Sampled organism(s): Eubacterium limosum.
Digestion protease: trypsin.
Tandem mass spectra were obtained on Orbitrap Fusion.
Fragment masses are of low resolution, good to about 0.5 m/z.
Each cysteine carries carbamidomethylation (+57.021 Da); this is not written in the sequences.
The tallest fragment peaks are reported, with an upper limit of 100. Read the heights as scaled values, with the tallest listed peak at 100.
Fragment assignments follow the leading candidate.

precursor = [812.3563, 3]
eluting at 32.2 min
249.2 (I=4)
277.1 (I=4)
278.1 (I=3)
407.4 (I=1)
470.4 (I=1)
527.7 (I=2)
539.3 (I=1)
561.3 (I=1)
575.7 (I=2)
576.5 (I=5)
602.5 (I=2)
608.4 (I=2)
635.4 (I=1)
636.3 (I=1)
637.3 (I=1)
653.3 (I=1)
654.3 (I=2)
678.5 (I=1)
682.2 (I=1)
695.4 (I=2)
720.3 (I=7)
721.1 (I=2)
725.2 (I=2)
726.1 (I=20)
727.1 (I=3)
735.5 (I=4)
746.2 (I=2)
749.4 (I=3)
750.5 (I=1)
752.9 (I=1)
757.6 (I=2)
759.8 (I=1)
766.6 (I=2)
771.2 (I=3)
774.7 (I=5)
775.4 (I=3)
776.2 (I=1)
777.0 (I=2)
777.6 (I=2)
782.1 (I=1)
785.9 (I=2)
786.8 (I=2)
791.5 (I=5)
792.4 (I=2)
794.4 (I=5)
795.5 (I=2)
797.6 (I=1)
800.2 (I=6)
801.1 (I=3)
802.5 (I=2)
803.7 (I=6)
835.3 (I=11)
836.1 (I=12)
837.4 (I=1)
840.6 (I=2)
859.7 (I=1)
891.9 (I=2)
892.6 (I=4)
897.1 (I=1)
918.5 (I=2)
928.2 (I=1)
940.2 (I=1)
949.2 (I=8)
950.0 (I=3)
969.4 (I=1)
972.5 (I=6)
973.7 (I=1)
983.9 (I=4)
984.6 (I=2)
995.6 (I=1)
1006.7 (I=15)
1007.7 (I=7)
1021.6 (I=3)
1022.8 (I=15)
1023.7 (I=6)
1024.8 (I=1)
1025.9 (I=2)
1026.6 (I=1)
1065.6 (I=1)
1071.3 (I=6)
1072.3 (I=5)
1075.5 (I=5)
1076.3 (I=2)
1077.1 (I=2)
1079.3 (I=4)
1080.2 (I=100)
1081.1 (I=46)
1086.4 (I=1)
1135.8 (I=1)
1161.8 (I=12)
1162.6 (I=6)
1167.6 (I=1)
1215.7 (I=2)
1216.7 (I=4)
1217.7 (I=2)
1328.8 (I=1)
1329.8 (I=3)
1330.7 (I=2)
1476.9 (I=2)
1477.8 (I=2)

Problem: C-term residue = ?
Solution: K, that is, lysine.

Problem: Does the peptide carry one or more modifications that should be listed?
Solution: No, nothing to report.

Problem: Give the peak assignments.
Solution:
m/z 249.2: a2
m/z 277.1: b2
m/z 735.5: y11(2+)
m/z 749.4: b6-17
m/z 750.5: b6-17+i
m/z 766.6: b6
m/z 835.3: y13(2+)
m/z 891.9: y14(2+)
m/z 949.2: y15(2+)
m/z 1006.7: y16(2+)
m/z 1080.2: y17(2+)
m/z 1161.8: y18(2+)

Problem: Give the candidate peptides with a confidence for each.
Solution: IYFDNLAENWDNLCHHDMK - 0.99

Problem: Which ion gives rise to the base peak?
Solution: That peak, m/z 1080.2, is y17(2+): the last 17 residues (FDNLAENWDNLCHHDMK), charge 2+.

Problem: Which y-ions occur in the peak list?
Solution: y11, y13, y14, y15, y16, y17 and y18.